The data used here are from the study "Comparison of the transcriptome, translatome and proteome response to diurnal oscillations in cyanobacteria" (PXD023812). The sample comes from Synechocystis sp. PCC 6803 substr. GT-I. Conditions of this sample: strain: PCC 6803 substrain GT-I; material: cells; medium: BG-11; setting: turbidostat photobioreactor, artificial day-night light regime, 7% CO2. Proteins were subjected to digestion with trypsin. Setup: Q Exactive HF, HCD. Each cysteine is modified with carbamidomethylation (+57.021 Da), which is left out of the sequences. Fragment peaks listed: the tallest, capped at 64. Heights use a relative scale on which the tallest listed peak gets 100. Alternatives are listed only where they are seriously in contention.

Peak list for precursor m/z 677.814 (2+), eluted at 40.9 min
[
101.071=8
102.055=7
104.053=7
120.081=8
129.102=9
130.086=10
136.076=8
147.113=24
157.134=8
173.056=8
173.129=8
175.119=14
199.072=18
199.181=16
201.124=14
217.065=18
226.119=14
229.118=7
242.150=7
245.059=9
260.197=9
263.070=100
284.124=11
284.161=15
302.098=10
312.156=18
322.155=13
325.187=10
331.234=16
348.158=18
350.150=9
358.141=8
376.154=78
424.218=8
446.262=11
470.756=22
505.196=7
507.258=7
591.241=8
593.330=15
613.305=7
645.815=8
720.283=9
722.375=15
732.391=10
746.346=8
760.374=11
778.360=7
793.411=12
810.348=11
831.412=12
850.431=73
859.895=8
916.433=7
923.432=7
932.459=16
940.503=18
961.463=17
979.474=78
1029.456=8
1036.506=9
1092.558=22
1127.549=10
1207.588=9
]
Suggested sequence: M(ox)DIEGAEFDAIK - 99%
PTMs: oxidation on M1
Formula: C58H91N13O22S
Monoisotopic mass: 1353.6122 Da
Precursor neutral mass: 1353.613 Da
Order not fixed by the main ion series: none
Annotation: 147.11 (y1), 260.20 (y2), 331.23 (y3), 446.26 (y4), 593.33 (y5), 722.38 (y6), 793.41 (y7), 850.43 (y8), 979.47 (y9), 1092.56 (y10), 1207.59 (y11), 263.07 (b2), 376.15 (b3), 505.20 (b4), 129.10 (y1-18), 130.09 (y1-17), 961.46 (y9-18), 199.07 (b2-64), 245.06 (b2-18), 312.16 (b3-64), 358.14 (b3-18), 348.16 (a3), 645.82 (p-64^2+), 201.12 (internal DI-28), 229.12 (internal DI), 102.06 (imm(E)), 104.05 (imm(M)), 120.08 (imm(F))